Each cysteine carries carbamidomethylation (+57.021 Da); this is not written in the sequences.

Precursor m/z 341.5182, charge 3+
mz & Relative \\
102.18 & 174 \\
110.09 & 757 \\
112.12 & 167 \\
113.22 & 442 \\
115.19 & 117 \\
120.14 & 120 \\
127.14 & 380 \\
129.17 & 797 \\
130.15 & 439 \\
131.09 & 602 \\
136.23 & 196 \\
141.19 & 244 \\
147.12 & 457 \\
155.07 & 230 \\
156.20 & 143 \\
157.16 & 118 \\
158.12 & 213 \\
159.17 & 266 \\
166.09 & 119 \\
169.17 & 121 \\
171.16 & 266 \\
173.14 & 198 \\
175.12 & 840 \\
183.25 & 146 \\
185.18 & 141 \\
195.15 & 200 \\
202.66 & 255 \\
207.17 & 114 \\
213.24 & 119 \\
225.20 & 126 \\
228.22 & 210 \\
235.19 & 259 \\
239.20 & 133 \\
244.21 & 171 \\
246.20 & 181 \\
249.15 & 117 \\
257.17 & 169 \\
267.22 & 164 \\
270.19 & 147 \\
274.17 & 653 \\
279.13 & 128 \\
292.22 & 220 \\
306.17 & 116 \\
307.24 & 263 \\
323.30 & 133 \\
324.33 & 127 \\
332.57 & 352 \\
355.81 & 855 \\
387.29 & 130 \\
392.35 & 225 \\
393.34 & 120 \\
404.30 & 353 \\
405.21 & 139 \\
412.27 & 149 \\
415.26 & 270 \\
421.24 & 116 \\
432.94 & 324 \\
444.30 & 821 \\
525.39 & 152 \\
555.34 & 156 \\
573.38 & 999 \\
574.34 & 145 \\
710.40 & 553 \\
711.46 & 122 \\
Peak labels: 573.38 = y5, 355.81 = y6++, 175.12 = y1, 444.30 = y4, 110.09 = imm H, 274.17 = y2, 131.09 = a2, 710.40 = y6, 404.30 = y7++, 432.94 = y8++, 159.17 = b2, 158.12 = y1-NH3, 257.17 = y2-NH3, 574.34 = y5 iso1, 387.29 = y3, 711.46 = y6 iso1
Proposed sequence: GTGPHEGLVR
P(correct): 99%
Modified residues: none
Molecular formula: C43H71N15O14
Precursor mass error: +2.2 ppm
Cleavages seen: 8 of 9
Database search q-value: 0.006
Observed mass: 1021.533 Da

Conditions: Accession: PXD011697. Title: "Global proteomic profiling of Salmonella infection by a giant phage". The material is from Salmonella phage SPN3US. Experimental condition: material: cells; medium: M9CA medium with glucose. Proteins were subjected to digestion with trypsin. MS/MS acquired on Orbitrap Fusion Lumos. Fragment masses are of low resolution, good to about 0.5 m/z.